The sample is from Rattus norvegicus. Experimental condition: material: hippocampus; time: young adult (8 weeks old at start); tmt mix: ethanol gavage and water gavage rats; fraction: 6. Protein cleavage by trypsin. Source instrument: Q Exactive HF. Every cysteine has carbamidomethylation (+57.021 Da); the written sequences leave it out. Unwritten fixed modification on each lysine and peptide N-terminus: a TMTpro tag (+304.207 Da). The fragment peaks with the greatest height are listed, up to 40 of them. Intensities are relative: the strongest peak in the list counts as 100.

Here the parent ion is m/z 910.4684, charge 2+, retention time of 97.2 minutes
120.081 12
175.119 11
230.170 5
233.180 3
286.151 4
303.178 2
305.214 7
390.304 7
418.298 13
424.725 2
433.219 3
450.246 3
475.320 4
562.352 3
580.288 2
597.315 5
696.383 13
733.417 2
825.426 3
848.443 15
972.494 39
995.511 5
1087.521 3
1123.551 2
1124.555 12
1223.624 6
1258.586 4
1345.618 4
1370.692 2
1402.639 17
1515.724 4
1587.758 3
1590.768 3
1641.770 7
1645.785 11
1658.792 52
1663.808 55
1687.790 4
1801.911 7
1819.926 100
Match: LGSGNDFEVFFQR
Probability: 99%
Molecular formula: C77[13C]7H123N19[15N]2O24; Theoretical neutral mass: 1818.9225 Da; Mass error: -0.2 ppm; Neutral mass: 1818.922 Da; Residues whose order the peaks leave open: G4-N5
Peak assignments: {"1819.926": "precursor", "972.494": "y7", "1402.639": "y12", "848.443": "b6", "696.383": "y5", "418.298": "b1", "120.081": "imm. F", "1124.555": "b8", "175.119": "y1", "305.214": "tag ion", "390.304": "a1", "1223.624": "b9", "597.315": "y4", "995.511": "b7", "1258.586": "y10", "1345.618": "y11", "475.320": "b2", "286.151": "y2-NH3", "1087.521": "y8", "450.246": "y3", "433.219": "y3-NH3", "562.352": "b3", "825.426": "y6", "1370.692": "b10", "733.417": "b5", "580.288": "y4-NH3", "303.178": "y2"}